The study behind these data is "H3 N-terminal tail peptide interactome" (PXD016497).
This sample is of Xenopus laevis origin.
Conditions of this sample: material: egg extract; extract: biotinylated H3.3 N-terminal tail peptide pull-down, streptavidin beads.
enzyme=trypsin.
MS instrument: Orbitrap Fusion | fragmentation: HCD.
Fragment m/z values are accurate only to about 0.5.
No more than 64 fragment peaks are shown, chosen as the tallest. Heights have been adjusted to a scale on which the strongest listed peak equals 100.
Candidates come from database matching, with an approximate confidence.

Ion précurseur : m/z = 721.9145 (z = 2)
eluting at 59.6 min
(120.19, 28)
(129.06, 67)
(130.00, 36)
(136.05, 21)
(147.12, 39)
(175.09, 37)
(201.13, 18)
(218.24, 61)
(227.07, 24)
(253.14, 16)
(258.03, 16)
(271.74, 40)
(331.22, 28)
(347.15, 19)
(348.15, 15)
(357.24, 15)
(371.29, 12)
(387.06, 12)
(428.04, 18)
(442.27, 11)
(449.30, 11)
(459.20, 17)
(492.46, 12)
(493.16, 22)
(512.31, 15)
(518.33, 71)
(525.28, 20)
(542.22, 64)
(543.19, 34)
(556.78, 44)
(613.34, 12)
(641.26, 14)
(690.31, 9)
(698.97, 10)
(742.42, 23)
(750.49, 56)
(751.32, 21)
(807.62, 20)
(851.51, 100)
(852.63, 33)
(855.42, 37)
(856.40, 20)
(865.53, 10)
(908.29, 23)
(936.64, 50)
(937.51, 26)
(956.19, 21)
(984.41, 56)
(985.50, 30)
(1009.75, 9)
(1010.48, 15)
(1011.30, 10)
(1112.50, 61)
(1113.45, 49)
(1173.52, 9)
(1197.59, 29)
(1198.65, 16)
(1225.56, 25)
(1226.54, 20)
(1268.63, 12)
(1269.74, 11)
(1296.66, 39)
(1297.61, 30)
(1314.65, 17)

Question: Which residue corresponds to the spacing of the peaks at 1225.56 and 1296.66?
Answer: A gap of 71.10 fits alanine (A), residue mass 71.04.

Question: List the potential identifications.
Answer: LRLEETLEQLAK, confident, 99%

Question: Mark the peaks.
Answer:
129.06 y_1-H2O
147.12 y_1
201.13 y_2-NH3
218.24 y_2
253.14 b_2-NH3
331.22 y_3
442.27 y_4-NH3
459.20 y_4
512.31 b_4
556.78 b_9^2+
613.34 a_5
641.26 b_5
742.42 b_6
855.42 b_7
856.40 b_7 isotope
984.41 b_8
985.50 b_8 isotope
1112.50 b_9
1113.45 b_9 isotope
1173.52 y_10
1197.59 a_10
1225.56 b_10
1226.54 b_10 isotope
1268.63 a_11
1296.66 b_11
1297.61 b_11 isotope

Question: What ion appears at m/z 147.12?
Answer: What appears at m/z 147.12 is y_1, namely the last residue (K), charge 1+.